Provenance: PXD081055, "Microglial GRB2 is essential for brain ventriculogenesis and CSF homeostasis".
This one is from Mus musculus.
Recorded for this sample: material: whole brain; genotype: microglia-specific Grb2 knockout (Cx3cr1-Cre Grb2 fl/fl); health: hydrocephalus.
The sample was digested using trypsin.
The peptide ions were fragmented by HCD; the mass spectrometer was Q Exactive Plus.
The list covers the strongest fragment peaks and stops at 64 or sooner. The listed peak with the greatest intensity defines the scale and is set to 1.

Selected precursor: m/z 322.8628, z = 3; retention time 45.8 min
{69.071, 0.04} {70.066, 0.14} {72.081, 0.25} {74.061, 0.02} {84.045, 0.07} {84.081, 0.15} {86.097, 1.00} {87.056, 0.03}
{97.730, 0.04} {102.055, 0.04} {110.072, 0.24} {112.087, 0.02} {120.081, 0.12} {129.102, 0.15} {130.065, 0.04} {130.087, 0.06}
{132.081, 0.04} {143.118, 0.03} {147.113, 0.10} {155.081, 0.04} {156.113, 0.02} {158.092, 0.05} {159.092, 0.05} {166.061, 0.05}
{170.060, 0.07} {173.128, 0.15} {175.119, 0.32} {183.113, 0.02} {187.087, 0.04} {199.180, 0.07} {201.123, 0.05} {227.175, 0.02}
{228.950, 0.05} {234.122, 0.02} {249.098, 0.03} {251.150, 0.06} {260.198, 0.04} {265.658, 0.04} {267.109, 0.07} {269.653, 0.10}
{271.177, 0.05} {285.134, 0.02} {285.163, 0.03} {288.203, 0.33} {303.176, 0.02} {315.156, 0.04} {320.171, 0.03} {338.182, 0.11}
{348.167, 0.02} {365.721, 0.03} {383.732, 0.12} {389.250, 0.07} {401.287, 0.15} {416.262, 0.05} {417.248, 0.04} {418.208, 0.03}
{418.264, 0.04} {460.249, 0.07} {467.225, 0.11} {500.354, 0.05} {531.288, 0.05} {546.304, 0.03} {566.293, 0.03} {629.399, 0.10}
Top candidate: SIHEVILR (confidence 99%)
Modified residues: none; Monoisotopic mass: 965.5658 Da; Cleavages seen: 6 of 7
Explained peaks:
175.119 y1
288.203 y2
401.287 y3
500.354 y4
629.399 y5
383.732 y6++
201.123 b2
338.182 b3
467.225 b4
566.293 b5
158.092 y1-NH3
271.177 y2-NH3
183.113 b2-H2O
320.171 b3-H2O
173.128 a2
199.180 internal-IL-CO
227.175 internal-IL
249.098 internal-HE-H2O
251.150 internal-IH
267.109 internal-HE
72.081 V immonium
84.045 E-H2O immonium
86.097 L/I immonium
102.055 E immonium
110.072 H immonium
112.087 R-NH3 immonium